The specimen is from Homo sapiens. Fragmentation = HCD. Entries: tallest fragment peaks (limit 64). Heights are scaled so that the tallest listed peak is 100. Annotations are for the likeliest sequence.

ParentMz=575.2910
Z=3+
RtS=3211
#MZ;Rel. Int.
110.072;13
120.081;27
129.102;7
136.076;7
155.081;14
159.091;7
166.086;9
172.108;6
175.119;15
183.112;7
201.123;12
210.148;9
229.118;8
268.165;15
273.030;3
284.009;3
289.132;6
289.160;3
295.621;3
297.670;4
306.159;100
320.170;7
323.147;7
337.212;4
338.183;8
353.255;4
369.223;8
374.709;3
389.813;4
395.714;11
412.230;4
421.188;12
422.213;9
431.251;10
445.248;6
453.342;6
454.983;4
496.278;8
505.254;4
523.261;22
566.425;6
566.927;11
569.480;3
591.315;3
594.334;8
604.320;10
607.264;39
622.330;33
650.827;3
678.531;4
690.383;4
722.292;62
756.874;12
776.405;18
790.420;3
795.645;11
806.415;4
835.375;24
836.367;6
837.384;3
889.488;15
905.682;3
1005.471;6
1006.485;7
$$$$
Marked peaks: 175.12 [y(1)+ +R], 306.16 [y(2)+ +M], 421.19 [y(3)+ +D], 607.26 [y(4)+ +W], 722.29 [y(5)+ +D], 835.38 [y(6)+ +L], 201.12 [b(2)+ +SL], 338.18 [b(3)+ +H], 523.26 [b(5)+ +GQ], 622.33 [b(6)+ +V], 776.41 [b(8)+ +PG], 889.49 [b(9)+ +L], 445.25 [b(9)++], 289.13 [y(2)-NH3+], 295.62 [y(4)-NH3++], 183.11 [b(2)-H2O+], 320.17 [b(3)-H2O+], 505.25 [b(5)-H2O+], 604.32 [b(6)-H2O+], 594.33 [a(6)+], 155.08 [internal PG], 229.12 [internal LD], 268.17 [internal PGL], 323.15 [internal HGQ], 422.21 [internal HGQV], 496.28 [internal PGLLD], 110.07 [immonium H], 159.09 [immonium W]
Ranked matches:
* SLHGQVPGLLDWDMR - 0.99
PTMs: none; Elemental formula: C76H118N22O22S; Matched intensity: 69%; Cleavages seen: 11 of 14; From protein: Forkhead box protein R2 (FOXR2, Q6PJQ5); Location: 13-27; Observed mass: 1722.851 Da